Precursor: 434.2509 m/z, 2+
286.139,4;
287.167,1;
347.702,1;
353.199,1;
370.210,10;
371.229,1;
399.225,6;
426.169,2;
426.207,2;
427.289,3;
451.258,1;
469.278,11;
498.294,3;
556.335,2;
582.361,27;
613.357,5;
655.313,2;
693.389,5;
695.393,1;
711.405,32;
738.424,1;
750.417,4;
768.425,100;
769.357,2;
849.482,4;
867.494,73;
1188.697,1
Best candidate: VGELVK(hib)H (probable)
PTMs: hydroxyisobutyrylation on K6 | Molecular formula: C39H66N10O12 | Calculated monoisotopic mass: 866.4862 Da | Error: +1.2 ppm | Bond coverage: 5 of 6 | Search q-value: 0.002 | From protein: Sorbitol dehydrogenase (Sord, Q64442) | Protein's organism: Mus musculus | Specificity: one end was not made by the enzyme | Residues the ladder does not order: K6-H7
Peak annotations: 370.210 [y2], 469.278 [y3], 582.361 [y4], 711.405 [y5], 768.425 [y6], 286.139 [b3], 399.225 [b4], 498.294 [b5], 693.389 [y5-H2O], 750.417 [y6-H2O], 695.393 [b6-NH3], 371.229 [a4], 867.494 [p], 427.289 [LVK(hib) internal], 556.335 [ELVK(hib) internal]

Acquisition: The sample analysed here came from Mus musculus. Protease: trypsin. Recorded on timsTOF Pro. Peaks come from MaxQuant's processed lists, in which most multiply charged fragments are given as 1+.